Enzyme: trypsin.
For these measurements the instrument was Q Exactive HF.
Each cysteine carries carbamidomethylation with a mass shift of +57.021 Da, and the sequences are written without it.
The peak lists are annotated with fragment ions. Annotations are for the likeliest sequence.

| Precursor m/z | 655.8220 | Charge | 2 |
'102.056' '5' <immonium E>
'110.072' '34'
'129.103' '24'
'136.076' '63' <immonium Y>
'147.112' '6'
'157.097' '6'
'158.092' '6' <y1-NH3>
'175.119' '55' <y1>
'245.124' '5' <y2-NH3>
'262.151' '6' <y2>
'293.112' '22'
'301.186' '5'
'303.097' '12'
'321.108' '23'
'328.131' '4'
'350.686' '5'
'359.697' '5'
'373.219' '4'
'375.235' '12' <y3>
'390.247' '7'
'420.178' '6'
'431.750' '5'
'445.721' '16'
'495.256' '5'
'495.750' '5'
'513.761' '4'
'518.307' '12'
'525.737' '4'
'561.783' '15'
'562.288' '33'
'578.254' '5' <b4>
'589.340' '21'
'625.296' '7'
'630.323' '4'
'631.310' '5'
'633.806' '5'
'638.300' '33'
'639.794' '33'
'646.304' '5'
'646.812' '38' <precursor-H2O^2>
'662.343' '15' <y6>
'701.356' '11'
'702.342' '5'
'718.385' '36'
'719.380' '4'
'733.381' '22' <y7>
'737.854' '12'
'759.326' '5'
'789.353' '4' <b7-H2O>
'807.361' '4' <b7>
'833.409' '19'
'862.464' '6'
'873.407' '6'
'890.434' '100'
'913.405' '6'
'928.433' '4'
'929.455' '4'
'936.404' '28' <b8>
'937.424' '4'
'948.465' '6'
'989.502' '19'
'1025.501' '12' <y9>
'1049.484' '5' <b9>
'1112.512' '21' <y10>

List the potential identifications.
(ac)-RSYEAGTEISR [highly likely, 85%]

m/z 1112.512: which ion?
Identity of m/z 1112.512: y10 - the last 10 residues (SYEAGTEISR), charge 1+.

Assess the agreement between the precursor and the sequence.
Using the theoretical m/z of 655.8204, one obtains an error of +2.4 ppm.

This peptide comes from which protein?
Gamma-butyrobetaine dioxygenase (BBOX1, O75936), residues 350 to 360.